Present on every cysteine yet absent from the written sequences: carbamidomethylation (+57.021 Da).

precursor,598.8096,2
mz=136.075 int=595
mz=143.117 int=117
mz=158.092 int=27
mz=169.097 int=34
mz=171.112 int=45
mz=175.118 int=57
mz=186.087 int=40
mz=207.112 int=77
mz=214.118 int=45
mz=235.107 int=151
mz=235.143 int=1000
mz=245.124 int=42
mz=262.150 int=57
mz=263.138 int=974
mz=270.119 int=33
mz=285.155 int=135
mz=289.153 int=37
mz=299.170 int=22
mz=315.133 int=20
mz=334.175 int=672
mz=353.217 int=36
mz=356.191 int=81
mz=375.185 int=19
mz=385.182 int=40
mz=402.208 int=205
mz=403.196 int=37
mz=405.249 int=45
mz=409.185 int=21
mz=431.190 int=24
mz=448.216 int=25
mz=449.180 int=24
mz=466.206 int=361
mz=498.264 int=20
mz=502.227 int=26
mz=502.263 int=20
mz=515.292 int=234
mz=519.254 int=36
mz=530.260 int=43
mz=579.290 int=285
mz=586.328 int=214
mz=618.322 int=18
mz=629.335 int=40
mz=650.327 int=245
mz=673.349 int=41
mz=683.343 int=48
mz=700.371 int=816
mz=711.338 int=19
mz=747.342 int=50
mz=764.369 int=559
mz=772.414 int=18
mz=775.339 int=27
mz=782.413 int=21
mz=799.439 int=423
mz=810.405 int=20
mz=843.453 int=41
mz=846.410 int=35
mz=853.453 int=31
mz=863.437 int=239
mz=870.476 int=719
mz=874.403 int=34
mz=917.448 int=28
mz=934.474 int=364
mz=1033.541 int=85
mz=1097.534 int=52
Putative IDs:
1. VYAVNAIGM[Oxidation]SR (confident)
Modified residues: oxidation on M9 | Mass error: +2.3 ppm | Bond coverage: 10 of 10
Explained peaks: {"a2+": 235.14, "b2+": 263.14, "y7-CH4SO+": 700.37, "y9-CH4SO+": 870.48, "b3+": 334.18, "Imm-Y": 136.08, "y7+": 764.37, "y8-CH4SO+": 799.44, "y9+": 934.47, "y4+": 466.21, "y5+": 579.29, "y6+": 650.33, "y8+": 863.44, "y5-CH4SO+": 515.29, "y6-CH4SO+": 586.33, "y4-CH4SO+": 402.21, "int. YA": 235.11, "int. AVN": 285.16, "int. AV-CO": 143.12, "y10-CH4SO+": 1033.54, "int. AVNA": 356.19, "int. YA-CO": 207.11, "y2+": 262.15, "y1+": 175.12, "y10+": 1097.53, "y7-NH3+": 747.34, "int. AV": 171.11, "int. VN": 214.12, "b5-NH3+": 530.26, "int. NA": 186.09, "y8-NH3+": 846.41, "b9-H2O+": 917.45, "y1-NH3+": 158.09, "int. YAVN": 448.22, "y4-NH3+": 449.18, "int. NAI": 299.17, "y3+": 409.19, "b6+": 618.32}

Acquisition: Taxon: Homo sapiens. The sample: clinical group: histologically normal; time: adult; material: heart; extract: SDS-PAGE gel protein fractionation; method: gel fractionation, LTQ Orbitrap Elite; fraction: 06. Enzyme used for proteolysis: trypsin. Ion dissociation was performed by HCD.